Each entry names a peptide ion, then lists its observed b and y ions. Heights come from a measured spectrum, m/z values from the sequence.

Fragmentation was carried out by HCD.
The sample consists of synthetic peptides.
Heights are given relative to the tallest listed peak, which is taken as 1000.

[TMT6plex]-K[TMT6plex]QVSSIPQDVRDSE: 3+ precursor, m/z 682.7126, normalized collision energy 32
148.060 13 <y1>
235.092 26 <y2>
294.218 51 <b1++>
358.247 167 <b2++>
407.781 192 <b3++>
451.297 205 <b4++>
473.217 167 <y8++>
494.813 782 <b5++>
506.221 26 <y4>
551.355 641 <b6++>
587.428 26 <b1>
599.882 13 <b7++>
605.289 1000 <y5>
663.911 51 <b8++>
715.487 13 <b2>
720.316 51 <y6>
721.424 731 <b9++>
770.959 26 <b10++>
814.555 13 <b3>
848.374 38 <y7>
901.587 13 <b4>
945.427 423 <y8>
988.619 64 <b5>
1058.511 26 <y9>
1101.703 77 <b6>
1145.543 26 <y10>
1232.575 64 <y11>

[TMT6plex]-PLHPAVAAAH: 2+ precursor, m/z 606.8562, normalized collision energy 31
156.077 1000 <y1>
227.114 190 <y2>
298.151 80 <y3>
369.188 70 <y4>
373.232 160 <b5++>
422.766 180 <b6++>
440.307 70 <b2>
458.284 350 <b7++>
468.257 30 <y5>
493.803 320 <b8++>
529.321 130 <b9++>
539.294 20 <y6>
577.366 310 <b3>
636.346 80 <y7>
745.456 60 <b5>
844.524 100 <b6>
915.561 100 <b7>
986.598 160 <b8>
1057.636 310 <b9>

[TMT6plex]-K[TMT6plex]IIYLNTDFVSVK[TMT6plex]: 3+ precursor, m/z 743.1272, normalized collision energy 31
294.218 10 <b1++>
350.760 60 <b2++>
376.276 280 <y1>
407.302 220 <b3++>
475.344 170 <y2>
488.833 300 <b4++>
545.375 280 <b5++>
562.376 690 <y3>
587.428 10 <b1>
602.397 310 <b6++>
652.921 180 <b7++>
661.445 320 <y4>
700.512 30 <b2>
710.434 1000 <b8++>
783.968 510 <b9++>
808.513 260 <y5>
813.596 50 <b3>
833.503 300 <b10++>
877.019 90 <b11++>
923.540 180 <y6>
926.553 20 <b12++>
976.660 60 <b4>
1024.588 120 <y7>
1089.744 50 <b5>
1138.631 150 <y8>
1203.786 50 <b6>
1251.715 60 <y9>
1304.834 10 <b7>
1414.778 50 <y10>
1419.861 40 <b8>
1527.862 10 <y11>

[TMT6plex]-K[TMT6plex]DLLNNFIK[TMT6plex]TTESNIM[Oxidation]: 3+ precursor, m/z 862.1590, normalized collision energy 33
166.053 875 <y1>
279.137 450 <y2>
351.731 700 <b2++>
393.180 75 <y3>
408.273 250 <b3++>
464.815 300 <b4++>
480.212 75 <y4>
521.837 300 <b5++>
578.858 800 <b6++>
587.428 50 <b1>
652.392 700 <b7++>
708.934 375 <b8++>
811.350 25 <y7>
815.539 75 <b3>
887.563 525 <b9++>
928.623 100 <b4>
938.087 225 <b10++>
988.611 175 <b11++>
1042.666 100 <b5>
1053.132 425 <b12++>
1096.648 275 <b13++>
1153.670 1000 <b14++>
1156.709 50 <b6>
1168.608 125 <y8>
1210.212 150 <b15++>
1281.692 50 <y9>
1303.777 50 <b7>

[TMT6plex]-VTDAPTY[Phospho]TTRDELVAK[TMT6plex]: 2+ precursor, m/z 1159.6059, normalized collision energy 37
329.239 350 <b1>
376.276 350 <y1>
430.286 120 <b2>
447.313 360 <y2>
545.313 1000 <b3>
546.381 70 <y3>
616.350 220 <b4>
631.369 10 <y9++>
659.465 80 <y4>
713.403 30 <b5>
765.856 30 <b11++>
788.508 140 <y5>
814.451 20 <b6>
830.377 30 <b12++>
851.934 60 <y12++>
886.919 30 <b13++>
887.453 340 <y13++>
903.535 50 <y6>
936.453 40 <b14++>
971.972 10 <b15++>
995.490 30 <y15++>
1059.636 30 <y7>
1261.731 20 <y9>
1530.704 30 <b11>
1702.861 30 <y12>

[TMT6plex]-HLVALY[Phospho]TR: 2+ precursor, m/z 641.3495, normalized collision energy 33
175.119 420 <y1>
276.167 110 <y2>
325.713 120 <b4++>
367.229 1000 <b1>
382.255 30 <b5++>
480.313 720 <b2>
503.770 110 <b6++>
519.196 180 <y3>
554.294 40 <b7++>
579.382 610 <b3>
650.419 370 <b4>
703.317 620 <y5>
763.503 250 <b5>
802.386 740 <y6>
915.470 790 <y7>
1006.532 120 <b6>
1107.580 100 <b7>

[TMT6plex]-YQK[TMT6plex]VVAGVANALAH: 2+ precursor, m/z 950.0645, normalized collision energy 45
156.077 1000 <y1>
227.114 280 <y2>
340.198 20 <y3>
393.234 150 <b1>
411.235 20 <y4>
521.292 140 <b2>
602.876 480 <b7++>
652.411 180 <b8++>
687.929 80 <b9++>
744.951 100 <b10++>
878.550 190 <b3>
977.618 100 <b4>
1076.687 60 <b5>
1147.724 50 <b6>
1204.745 50 <b7>
1303.814 20 <b8>
1488.894 10 <b10>